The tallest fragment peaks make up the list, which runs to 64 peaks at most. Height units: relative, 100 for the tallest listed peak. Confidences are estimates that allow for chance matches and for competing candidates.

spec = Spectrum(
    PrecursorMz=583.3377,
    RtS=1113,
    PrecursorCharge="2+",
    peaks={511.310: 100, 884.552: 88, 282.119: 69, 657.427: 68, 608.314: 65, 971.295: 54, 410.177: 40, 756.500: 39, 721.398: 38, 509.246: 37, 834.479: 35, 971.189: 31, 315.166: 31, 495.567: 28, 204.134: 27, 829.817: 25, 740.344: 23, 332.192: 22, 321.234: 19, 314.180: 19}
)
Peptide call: SGHQVVLIQGK (almost certain)
Mods: none; Elemental formula: C51H88N16O15; Theoretical neutral mass: 1164.6615 Da; Share of listed intensity explained: 79%; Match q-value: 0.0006; Protein match: Kelch repeat-containing protein (SS50377_14569, V6LLP4); Taxon: Spironucleus salmonicida; Order not shown by the fragments: S1-G2, G10-K11
Identified fragments: y9 2+ 511.310, y8 884.552, b3 282.119, y6 657.427, b6 608.314, b4 410.177, y7 756.500, b7 721.398, b5 509.246, b8 834.479, y3-NH3 315.166, y2 204.134, y3 332.192, y3-H2O 314.180

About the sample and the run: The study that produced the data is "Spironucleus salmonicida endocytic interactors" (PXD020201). The analysed material came from Spironucleus salmonicida. Experimental condition: extract: native anti-HA co-immunoprecipitation eluate. The enzyme used for digestion was trypsin. Source instrument: Orbitrap Fusion Lumos.